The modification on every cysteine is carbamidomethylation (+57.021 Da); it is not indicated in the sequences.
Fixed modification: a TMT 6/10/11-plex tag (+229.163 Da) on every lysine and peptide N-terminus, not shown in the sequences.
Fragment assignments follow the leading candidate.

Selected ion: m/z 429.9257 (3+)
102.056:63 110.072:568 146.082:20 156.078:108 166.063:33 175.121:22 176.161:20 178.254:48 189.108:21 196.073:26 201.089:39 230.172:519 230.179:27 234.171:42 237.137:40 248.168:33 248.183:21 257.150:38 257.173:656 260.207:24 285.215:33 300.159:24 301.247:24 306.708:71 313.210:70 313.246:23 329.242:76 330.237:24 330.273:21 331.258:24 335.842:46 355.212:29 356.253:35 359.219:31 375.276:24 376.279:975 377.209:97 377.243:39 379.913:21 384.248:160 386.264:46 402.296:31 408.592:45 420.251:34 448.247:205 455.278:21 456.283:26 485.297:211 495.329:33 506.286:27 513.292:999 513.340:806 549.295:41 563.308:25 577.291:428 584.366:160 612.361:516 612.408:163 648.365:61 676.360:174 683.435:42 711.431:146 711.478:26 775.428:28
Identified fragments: 102.056 is imm E, 110.072 is imm H, 201.089 is internal AE, 230.172 is whole tag, 237.137 is internal VH, 257.173 is y2 2+, 300.159 is internal AEV, 306.708 is y3 2+, 376.279 is y1, 377.209 is b1, 384.248 is b2-CH4SO, 408.592 is parent-CH4SO 3+, 420.251 is a2, 448.247 is b2, 456.283 is y6 2+, 495.329 is y2-H2O, 513.292 is b3-CH4SO, 513.340 is y2, 549.295 is a3, 577.291 is b3, 612.361 is b4-CH4SO, 612.408 is y3, 648.365 is a4, 676.360 is b4, 711.431 is b5-CH4SO, 711.478 is y4, 775.428 is b5
Sequence: M[+15.9949]AEVVHK (confidence 99%)
Mass error: +10.1 ppm; Cleavages seen: 6 of 6; Protein match: NADH:flavin oxidoreductase/NADH oxidase (Dhaf_1023, B8FZK9); Location: 94-100; Precursor neutral mass: 1286.755 Da; Order taken from the database: none

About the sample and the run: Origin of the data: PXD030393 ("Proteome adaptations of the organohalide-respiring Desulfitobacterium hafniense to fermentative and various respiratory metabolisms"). Species of origin: Desulfitobacterium hafniense DCB-2. Conditions of this sample: strain: DCB-2; material: cells; extract: OFF-Gel peptide fraction; fraction: 10. Digestion of the proteins employed trypsin. Acquisition: HCD on Orbitrap Fusion Lumos.